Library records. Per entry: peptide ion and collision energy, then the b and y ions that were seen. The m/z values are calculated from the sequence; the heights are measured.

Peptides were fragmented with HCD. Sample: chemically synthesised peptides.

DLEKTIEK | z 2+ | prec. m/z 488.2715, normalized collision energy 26
	147.113,50 y1
	229.118,50 b2
	276.155,18 y2
	309.695,2 y5++
	358.161,12 b3
	374.216,20 y6++
	389.239,7 y3
	430.758,76 y7++
	486.256,3 b4
	490.287,29 y4
	587.304,10 b5
	618.382,70 y5
	700.388,11 b6
	747.425,100 y6
	829.430,29 b7

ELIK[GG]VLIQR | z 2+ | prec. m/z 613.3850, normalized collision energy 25
	175.119,29 y1
	243.134,29 b2
	303.178,50 y2
	416.262,66 y3
	435.780,54 y6++
	492.322,100 y7++
	529.346,74 y4
	548.864,8 y8++
	598.356,29 b4
	628.414,81 y5
	810.508,20 b6
	870.552,81 y6
	923.592,11 b7
	983.636,24 y7
	1051.651,11 b8

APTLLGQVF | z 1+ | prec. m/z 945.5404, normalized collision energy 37
	166.086,12 y1
	169.097,32 b2
	265.155,9 y2
	270.145,100 b3
	383.229,59 b4
	496.313,16 b5
	553.334,8 b6
	681.393,7 b7

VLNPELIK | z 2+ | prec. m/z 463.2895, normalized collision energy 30
	147.113,8 y1
	213.160,37 b2
	260.197,5 y2
	300.192,6 y5++
	327.203,7 b3
	357.213,2 y6++
	373.281,10 y3
	502.324,4 y4
	599.376,68 y5
	713.419,100 y6
	826.503,30 y7

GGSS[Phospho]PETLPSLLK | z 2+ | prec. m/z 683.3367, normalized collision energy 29
	115.050,8 b2
	147.113,23 y1
	260.197,15 y2
	369.081,10 b4
	373.281,5 y3
	460.313,4 y4
	499.300,23 y9++
	557.366,100 y5
	654.826,9 y12++
	670.450,29 y6
	771.497,43 y7
	809.308,3 b8
	900.540,27 y8
	997.593,64 y9